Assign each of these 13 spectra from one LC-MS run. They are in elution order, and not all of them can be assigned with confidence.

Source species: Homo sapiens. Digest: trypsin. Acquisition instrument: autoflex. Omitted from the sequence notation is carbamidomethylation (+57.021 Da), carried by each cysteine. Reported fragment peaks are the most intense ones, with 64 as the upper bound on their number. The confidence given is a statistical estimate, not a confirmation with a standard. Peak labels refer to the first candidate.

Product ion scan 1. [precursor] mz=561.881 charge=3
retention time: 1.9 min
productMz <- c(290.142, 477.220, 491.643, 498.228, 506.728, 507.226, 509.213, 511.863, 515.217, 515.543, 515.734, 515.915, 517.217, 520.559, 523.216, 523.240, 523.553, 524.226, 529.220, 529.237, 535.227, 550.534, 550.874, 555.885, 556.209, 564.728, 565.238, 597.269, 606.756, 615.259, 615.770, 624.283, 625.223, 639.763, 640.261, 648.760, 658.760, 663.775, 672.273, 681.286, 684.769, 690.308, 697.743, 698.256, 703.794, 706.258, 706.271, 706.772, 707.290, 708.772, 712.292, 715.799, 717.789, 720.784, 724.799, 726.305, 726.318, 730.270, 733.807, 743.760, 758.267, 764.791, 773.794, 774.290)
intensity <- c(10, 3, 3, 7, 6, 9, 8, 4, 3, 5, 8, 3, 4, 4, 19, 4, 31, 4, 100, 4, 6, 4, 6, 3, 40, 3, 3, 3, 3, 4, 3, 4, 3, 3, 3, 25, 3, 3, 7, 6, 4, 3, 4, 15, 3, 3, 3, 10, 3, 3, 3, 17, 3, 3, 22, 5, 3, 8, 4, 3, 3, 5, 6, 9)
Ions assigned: 290.142 = y_2, 690.308 = y_5, 564.728 = y_8^2, 730.270 = y_11^2, 773.794 = y_12^2, 556.209 = b_5, 697.743 = b_11^2, 515.734 = y_8-98^2, 681.286 = y_11-98^2, 724.799 = y_12-98^2, 764.791 = y_12-18^2, 625.223 = b_6-98, 648.760 = b_11-98^2, 706.271 = b_12-98^2, 529.220 = precursor-98^3, 555.885 = precursor-18^3, 774.290 = y_12^2 isotope
Likeliest peptide: HSDTDS[+79.9663]DRREDDR [confident, 98%]

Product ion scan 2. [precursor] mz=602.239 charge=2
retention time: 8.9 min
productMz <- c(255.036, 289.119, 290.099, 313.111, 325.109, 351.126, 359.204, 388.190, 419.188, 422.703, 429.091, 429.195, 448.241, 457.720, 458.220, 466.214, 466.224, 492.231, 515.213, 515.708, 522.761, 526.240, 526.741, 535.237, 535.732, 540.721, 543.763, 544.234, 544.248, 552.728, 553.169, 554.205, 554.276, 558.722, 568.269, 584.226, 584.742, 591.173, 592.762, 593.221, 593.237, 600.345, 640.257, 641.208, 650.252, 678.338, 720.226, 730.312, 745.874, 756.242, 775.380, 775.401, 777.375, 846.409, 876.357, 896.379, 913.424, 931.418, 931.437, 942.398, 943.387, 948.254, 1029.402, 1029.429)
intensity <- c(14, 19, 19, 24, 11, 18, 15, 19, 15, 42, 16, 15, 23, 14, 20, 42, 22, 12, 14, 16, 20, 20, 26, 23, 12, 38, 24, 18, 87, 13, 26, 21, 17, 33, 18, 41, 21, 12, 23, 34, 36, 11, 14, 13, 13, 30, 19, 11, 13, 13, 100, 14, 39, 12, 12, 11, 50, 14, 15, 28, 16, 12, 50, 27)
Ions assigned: 448.241 = y_4, 678.338 = y_6, 775.380 = y_7, 388.190 = y_7^2, 942.398 = y_8, 1029.402 = y_9, 515.213 = y_9^2, 558.722 = y_10^2, 756.242 = b_7, 422.703 = y_8-98^2, 931.437 = y_9-98, 466.224 = y_9-98^2, 593.237 = precursor-18^2
Likeliest peptide: SSSS[+79.9663]PTEATEK [probable, 95%]

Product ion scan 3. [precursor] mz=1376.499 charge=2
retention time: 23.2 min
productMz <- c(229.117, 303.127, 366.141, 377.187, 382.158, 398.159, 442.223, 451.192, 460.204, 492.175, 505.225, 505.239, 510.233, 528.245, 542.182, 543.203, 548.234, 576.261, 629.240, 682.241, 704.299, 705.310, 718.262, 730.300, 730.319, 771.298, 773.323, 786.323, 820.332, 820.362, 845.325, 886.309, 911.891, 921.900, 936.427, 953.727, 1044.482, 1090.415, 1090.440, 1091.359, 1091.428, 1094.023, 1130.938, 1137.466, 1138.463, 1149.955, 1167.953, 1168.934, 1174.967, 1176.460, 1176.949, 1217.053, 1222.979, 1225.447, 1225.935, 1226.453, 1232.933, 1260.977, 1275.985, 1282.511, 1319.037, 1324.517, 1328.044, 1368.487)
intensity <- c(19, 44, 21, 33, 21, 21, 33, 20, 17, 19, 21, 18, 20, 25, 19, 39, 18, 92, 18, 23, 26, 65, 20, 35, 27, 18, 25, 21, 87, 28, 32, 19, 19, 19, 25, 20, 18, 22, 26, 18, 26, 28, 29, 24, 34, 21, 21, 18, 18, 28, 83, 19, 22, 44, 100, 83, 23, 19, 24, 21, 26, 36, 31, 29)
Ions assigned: 505.225 = y_5, 576.261 = y_6, 705.310 = y_7, 820.332 = y_8, 1225.447 = y_23^2, 1260.977 = y_24^2, 303.127 = b_4, 528.245 = b_6, 730.300 = b_8, 845.325 = b_9, 1090.440 = b_12, 1176.460 = y_23-98^2, 510.233 = b_6-18, 543.203 = internal PQDSD
Likeliest peptide: SSGAPQDSDSSATCS[+79.9663]ADEVDEAEGGDK [likely, 70%]; else SSGAPQDSDSSAT[+79.9663]CSADEVDEAEGGDK [unlikely, 15%]
Same sequence; the site is what is uncertain.

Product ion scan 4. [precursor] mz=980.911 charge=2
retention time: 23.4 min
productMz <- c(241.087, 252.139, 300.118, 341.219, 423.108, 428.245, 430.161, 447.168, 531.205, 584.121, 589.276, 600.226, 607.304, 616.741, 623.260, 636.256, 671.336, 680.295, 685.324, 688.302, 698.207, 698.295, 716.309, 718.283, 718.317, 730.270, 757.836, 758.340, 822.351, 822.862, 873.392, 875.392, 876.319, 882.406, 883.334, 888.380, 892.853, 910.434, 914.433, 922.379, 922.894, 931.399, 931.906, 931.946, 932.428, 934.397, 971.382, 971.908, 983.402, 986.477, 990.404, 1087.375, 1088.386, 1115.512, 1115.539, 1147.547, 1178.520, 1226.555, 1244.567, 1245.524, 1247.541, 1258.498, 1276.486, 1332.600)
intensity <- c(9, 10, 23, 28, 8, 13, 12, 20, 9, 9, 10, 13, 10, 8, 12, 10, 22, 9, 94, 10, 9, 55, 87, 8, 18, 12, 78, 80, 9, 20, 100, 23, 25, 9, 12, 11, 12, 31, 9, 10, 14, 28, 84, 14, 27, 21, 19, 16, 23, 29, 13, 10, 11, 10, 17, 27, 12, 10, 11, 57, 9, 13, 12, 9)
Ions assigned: 685.324 = y_6, 910.434 = y_8, 1245.524 = y_11, 623.260 = y_11^2, 757.836 = y_14^2, 822.351 = y_15^2, 447.168 = b_4, 716.309 = b_7, 1276.486 = b_12, 1147.547 = y_11-98, 300.118 = b_3-18, 698.295 = b_7-18, 1178.520 = b_12-98, 1258.498 = b_12-18, 931.946 = precursor-98^2, 971.908 = precursor-18^2, 758.340 = y_14^2 isotope
Likeliest peptide: STEEPTAPAS[+79.9663]PQPPNDSR [probable, 90%]

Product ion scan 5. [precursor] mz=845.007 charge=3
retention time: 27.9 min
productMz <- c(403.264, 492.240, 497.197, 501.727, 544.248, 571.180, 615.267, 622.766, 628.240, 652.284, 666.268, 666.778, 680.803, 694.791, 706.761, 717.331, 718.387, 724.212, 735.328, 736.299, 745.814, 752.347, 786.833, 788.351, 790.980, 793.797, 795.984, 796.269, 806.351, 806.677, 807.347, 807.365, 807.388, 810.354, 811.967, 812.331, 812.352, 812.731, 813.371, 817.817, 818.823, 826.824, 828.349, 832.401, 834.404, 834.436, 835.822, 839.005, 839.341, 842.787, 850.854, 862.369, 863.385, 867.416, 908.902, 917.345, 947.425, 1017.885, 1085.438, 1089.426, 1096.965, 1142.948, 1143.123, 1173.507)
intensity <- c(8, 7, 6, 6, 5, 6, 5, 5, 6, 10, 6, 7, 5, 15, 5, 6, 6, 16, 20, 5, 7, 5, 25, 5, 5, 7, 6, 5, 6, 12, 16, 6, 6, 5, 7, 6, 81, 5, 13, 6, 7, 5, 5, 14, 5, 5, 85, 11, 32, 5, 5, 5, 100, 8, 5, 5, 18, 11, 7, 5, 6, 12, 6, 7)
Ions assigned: 832.401 = y_8, 947.425 = y_9, 835.822 = y_16^2, 1085.438 = y_20^2, 1142.948 = y_21^2, 795.984 = y_22^3, 492.240 = b_4, 735.328 = b_6, 863.385 = b_7, 793.797 = b_14^2, 622.766 = y_12-18^2, 706.761 = y_13-17^2, 694.791 = y_14-98^2, 786.833 = y_16-98^2, 826.824 = y_16-18^2, 850.854 = y_17-98^2, 1173.507 = b_11-98, 917.345 = b_17-98^2, 812.352 = precursor-98^3, 839.005 = precursor-18^3, 839.341 = precursor-17^3
Likeliest peptide: FTDKDQQPSGS[+79.9663]EGEDDDAEAALK [probable, 85%]; else FTDKDQQPS[+79.9663]GSEGEDDDAEAALK [unlikely, 5%]
Same sequence; the site is what is uncertain.

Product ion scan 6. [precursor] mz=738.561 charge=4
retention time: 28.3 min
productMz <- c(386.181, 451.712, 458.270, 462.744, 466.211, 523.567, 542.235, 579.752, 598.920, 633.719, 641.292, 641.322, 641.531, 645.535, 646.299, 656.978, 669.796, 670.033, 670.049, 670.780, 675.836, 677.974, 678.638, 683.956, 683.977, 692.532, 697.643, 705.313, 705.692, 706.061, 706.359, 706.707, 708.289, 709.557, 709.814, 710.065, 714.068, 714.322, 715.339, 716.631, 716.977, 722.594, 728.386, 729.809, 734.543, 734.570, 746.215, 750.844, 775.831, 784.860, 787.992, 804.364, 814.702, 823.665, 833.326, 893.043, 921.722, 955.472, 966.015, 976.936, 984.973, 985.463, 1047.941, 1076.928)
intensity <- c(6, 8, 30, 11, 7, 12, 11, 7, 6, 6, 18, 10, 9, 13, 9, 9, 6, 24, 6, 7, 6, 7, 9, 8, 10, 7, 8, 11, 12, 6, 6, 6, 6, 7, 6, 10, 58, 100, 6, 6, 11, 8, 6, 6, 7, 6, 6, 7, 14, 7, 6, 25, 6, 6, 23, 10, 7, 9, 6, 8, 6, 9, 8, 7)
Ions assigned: 458.270 = y_4, 462.744 = y_8^2, 833.326 = y_14^2, 716.631 = y_18^3, 542.235 = b_4, 804.364 = b_6, 579.752 = b_9^2, 706.359 = y_6-18, 976.936 = y_17-98^2, 714.068 = precursor-98^4, 386.181 = internal PCK, 714.322 = precursor-98^4 isotope
Likeliest peptide: FQHEVYPPCKPDCDS[+79.9663]SLSEHPVSR [unlikely, 35%]; else FQHEVYPPCKPDCDSS[+79.9663]LSEHPVSR [unlikely, 35%]; else FQHEVYPPCKPDCDSSLS[+79.9663]EHPVSR [unlikely, 15%]
Same sequence; the site is what is uncertain.

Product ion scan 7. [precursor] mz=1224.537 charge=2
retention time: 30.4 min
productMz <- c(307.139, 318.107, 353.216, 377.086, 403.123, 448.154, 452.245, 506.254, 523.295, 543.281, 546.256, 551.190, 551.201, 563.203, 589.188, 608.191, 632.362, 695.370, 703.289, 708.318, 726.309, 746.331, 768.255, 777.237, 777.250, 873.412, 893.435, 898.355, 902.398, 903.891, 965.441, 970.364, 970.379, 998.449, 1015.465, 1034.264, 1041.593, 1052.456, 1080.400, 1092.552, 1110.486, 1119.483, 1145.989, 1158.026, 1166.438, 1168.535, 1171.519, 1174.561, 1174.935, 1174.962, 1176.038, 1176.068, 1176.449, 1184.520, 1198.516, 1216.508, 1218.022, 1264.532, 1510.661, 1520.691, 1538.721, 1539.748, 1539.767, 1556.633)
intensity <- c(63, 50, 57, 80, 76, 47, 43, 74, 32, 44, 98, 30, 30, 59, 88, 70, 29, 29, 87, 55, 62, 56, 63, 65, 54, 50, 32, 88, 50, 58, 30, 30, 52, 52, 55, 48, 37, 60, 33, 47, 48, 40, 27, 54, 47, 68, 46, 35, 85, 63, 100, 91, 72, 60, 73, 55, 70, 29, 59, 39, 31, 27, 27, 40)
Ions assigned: 506.254 = y_5, 708.318 = y_7, 1092.552 = y_11, 543.281 = b_5, 1015.465 = b_10, 1556.633 = b_15, 1052.456 = y_21-18^2, 998.449 = b_10-17, 1171.519 = b_12-18, 726.309 = b_14-18^2
Likeliest peptide: KTPSESNSPSSSS[+79.9663]LSALSDSANSK [unlikely, 20%]; else KTPSESNSPSS[+79.9663]SSLSALSDSANSK [unlikely, 20%]; else KTPSESNS[+79.9663]PSSSSLSALSDSANSK [unlikely, 15%]; else KTPSESNSPSSS[+79.9663]SLSALSDSANSK [unlikely, 10%]
Same sequence; the site is what is uncertain.

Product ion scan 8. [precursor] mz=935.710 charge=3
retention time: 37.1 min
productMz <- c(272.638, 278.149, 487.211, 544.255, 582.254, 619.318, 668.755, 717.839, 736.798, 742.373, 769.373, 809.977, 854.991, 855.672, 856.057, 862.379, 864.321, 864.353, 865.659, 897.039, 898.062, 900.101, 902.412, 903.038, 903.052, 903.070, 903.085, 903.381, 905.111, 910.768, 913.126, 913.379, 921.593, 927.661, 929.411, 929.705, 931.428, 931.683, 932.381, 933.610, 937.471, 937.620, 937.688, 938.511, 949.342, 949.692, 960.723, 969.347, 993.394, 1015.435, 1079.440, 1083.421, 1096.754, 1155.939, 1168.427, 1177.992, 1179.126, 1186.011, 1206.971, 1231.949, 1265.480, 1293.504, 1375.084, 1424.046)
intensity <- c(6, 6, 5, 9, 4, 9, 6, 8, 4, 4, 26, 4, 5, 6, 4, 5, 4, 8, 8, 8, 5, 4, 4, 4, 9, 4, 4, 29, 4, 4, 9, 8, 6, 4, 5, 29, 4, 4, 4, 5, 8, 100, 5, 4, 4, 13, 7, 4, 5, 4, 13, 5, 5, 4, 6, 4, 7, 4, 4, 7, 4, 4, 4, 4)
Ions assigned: 278.149 = y_2, 1079.440 = y_9, 1083.421 = b_9, 1206.971 = b_20^2, 903.381 = b_15-18^2, 903.052 = precursor-98^3, 929.705 = precursor-18^3
Likeliest peptide: ELLDS[+79.9663]DSDKPCKEEPMEVDDDMK [unlikely, 35%]; else ELLDSDS[+79.9663]DKPCKEEPMEVDDDMK [unlikely, 20%]
Same sequence; the site is what is uncertain.

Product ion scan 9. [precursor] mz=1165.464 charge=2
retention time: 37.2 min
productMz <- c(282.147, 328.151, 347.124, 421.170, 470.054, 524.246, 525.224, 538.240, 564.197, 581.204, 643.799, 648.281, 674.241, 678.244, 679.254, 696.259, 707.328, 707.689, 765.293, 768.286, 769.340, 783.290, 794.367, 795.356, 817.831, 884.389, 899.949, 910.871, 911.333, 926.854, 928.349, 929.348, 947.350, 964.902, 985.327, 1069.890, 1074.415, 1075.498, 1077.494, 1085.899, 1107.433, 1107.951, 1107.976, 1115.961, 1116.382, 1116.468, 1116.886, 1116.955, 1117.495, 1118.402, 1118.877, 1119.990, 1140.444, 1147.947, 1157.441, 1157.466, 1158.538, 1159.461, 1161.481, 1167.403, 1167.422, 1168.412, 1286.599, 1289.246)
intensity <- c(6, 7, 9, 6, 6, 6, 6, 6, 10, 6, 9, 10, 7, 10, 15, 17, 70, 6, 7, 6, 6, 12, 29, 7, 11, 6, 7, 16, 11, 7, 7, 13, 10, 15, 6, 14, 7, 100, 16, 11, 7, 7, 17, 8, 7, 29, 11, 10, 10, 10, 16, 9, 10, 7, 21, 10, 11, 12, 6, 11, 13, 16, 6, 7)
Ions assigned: 707.328 = y_7, 794.367 = y_8, 1075.498 = y_11, 817.831 = y_15^2, 910.871 = y_16^2, 696.259 = b_6, 783.290 = b_7, 1074.415 = b_9, 1158.538 = y_12-98, 1286.599 = y_13-98, 643.799 = y_13-98^2, 678.244 = b_6-18, 765.293 = b_7-18, 928.349 = b_8-18, 1157.466 = b_10-98, 1116.468 = precursor-98^2
Likeliest peptide: GSDYSWSYQT[+79.9663]PPSSPSSSSSR [probable, 90%]

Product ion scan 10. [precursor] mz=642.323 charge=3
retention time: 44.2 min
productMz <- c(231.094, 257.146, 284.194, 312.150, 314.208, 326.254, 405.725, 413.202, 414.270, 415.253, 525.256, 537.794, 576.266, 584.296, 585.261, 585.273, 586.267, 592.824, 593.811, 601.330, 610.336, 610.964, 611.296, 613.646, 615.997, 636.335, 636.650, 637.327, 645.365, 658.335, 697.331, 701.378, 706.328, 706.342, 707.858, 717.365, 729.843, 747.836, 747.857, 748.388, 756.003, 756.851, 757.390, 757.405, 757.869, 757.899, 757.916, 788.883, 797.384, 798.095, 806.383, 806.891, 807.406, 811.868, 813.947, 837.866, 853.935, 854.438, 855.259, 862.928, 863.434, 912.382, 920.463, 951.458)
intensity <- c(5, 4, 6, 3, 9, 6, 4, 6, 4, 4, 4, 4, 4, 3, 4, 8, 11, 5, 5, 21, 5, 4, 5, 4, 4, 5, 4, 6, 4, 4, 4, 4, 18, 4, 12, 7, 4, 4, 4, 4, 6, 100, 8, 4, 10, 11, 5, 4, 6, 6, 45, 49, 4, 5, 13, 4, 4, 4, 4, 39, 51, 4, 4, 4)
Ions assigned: 601.330 = y_5, 585.273 = y_10^2, 706.328 = y_12^2, 756.851 = y_13^2, 806.383 = y_14^2, 862.928 = y_15^2, 314.208 = b_3, 584.296 = y_5-17, 576.266 = y_10-18^2, 592.824 = y_11-98^2, 697.331 = y_12-18^2, 707.858 = y_13-98^2, 747.857 = y_13-18^2, 757.405 = y_14-98^2, 797.384 = y_14-18^2, 813.947 = y_15-98^2, 853.935 = y_15-18^2, 636.335 = precursor-18^3, 636.650 = precursor-17^3, 806.891 = y_14^2 isotope, 854.438 = y_15-18^2 isotope, 863.434 = y_15^2 isotope
Likeliest peptide: SLLVTELGSSRT[+79.9663]PETVR [possible, 50%]; else SLLVTELGSS[+79.9663]RTPETVR [unlikely, 20%]; else SLLVTELGS[+79.9663]SRTPETVR [unlikely, 20%]
Same sequence; the site is what is uncertain.

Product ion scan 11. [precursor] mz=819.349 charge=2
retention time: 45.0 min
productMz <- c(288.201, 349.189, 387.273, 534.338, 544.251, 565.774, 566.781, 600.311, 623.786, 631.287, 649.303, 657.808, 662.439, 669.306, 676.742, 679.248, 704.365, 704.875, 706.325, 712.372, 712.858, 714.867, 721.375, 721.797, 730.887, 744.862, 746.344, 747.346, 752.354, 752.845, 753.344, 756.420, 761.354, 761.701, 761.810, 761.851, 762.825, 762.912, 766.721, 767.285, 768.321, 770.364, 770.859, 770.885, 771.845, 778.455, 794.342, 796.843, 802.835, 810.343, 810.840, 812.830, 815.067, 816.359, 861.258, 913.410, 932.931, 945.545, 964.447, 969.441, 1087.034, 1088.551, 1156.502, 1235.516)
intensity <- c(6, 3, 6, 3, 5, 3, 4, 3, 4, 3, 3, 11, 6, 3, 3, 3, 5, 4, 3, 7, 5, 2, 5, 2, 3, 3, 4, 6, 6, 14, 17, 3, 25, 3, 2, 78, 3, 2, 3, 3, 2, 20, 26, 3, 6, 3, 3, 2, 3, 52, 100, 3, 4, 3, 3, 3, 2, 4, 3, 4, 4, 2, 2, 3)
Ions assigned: 288.201 = y_2, 387.273 = y_3, 534.338 = y_4, 662.439 = y_5, 565.774 = y_9^2, 861.258 = b_7, 945.545 = y_8-98, 657.808 = y_11-98^2, 706.325 = y_12-98^2, 770.364 = precursor-98^2, 810.343 = precursor-18^2, 810.840 = precursor-17^2, 770.859 = precursor-98^2 isotope
Likeliest peptide: QPS[+79.9663]DSS[+79.9663]VDKFVLR [possible, 55%]; else QPS[+79.9663]DS[+79.9663]SVDKFVLR [unlikely, 35%]; else QPSDS[+79.9663]S[+79.9663]VDKFVLR [unlikely, 5%]
Same sequence; the site is what is uncertain.

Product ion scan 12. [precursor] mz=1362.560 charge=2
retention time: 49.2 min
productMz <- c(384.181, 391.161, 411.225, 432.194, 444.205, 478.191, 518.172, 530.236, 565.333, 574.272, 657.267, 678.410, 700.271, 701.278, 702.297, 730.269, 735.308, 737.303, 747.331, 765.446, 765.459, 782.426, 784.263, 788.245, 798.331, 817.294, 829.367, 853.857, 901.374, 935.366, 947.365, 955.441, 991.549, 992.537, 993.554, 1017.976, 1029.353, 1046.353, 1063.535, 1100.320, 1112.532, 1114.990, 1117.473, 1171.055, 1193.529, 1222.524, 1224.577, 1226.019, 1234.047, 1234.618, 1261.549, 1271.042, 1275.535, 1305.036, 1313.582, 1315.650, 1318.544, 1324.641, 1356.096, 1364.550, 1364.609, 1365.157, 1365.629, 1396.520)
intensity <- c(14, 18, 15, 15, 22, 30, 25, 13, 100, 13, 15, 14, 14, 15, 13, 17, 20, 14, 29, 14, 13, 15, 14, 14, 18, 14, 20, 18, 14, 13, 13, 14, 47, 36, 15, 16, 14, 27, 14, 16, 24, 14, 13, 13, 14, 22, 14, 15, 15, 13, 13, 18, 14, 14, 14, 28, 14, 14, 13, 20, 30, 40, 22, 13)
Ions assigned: 565.333 = y_5, 678.410 = y_6, 765.446 = y_7, 991.549 = y_9, 1234.618 = y_11, 478.191 = b_5, 1114.990 = y_19-18^2, 1318.544 = y_23-17^2, 747.331 = b_8-98, 1313.582 = precursor-98^2
Likeliest peptide: AAYGDLS[+79.9663]SEEEEENEPESLGVVYK [possible, 45%]; else AAYGDLSS[+79.9663]EEEEENEPESLGVVYK [possible, 45%]
Same sequence; the site is what is uncertain.

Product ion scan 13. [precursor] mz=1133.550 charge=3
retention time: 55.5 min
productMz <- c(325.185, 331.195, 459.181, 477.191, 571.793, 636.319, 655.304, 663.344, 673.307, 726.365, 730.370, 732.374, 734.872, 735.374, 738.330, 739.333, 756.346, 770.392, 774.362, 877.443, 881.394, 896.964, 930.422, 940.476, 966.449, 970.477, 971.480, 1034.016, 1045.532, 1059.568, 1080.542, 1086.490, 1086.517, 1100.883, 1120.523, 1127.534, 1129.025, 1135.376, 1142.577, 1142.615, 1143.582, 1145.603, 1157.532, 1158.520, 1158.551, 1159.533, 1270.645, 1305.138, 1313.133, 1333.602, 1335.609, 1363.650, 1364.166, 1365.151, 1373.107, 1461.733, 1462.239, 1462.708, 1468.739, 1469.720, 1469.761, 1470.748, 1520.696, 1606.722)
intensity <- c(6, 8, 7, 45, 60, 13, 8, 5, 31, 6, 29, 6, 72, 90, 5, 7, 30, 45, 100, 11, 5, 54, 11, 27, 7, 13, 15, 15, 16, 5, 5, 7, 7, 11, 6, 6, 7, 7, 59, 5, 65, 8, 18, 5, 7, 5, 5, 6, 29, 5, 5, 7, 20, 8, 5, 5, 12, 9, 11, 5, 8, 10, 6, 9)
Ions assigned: 331.195 = y_3, 730.370 = y_7, 877.443 = y_8, 1045.532 = y_10, 1142.577 = y_11, 571.793 = y_11^2, 1270.645 = y_12, 1468.739 = y_14, 734.872 = y_14^2, 770.392 = y_15^2, 896.964 = y_18^2, 940.476 = y_19^2, 1313.133 = y_25^2, 1363.650 = y_26^2, 1461.733 = y_28^2, 477.191 = b_5, 673.307 = b_7, 774.362 = b_8, 970.477 = b_10, 1333.602 = b_13, 1606.722 = b_15, 726.365 = y_14-17^2, 459.181 = b_5-18, 655.304 = b_7-18, 756.346 = b_8-18, 1100.883 = precursor-98^3, 1127.534 = precursor-18^3, 325.185 = internal QPV, 735.374 = y_14^2 isotope, 971.480 = b_10 isotope, 1143.582 = y_11 isotope, 1462.239 = y_28^2 isotope
Likeliest peptide: SSSSQPVTPVS[+79.9663]PVWSPGVAPTQPPAFPTSNPSK [probable, 85%]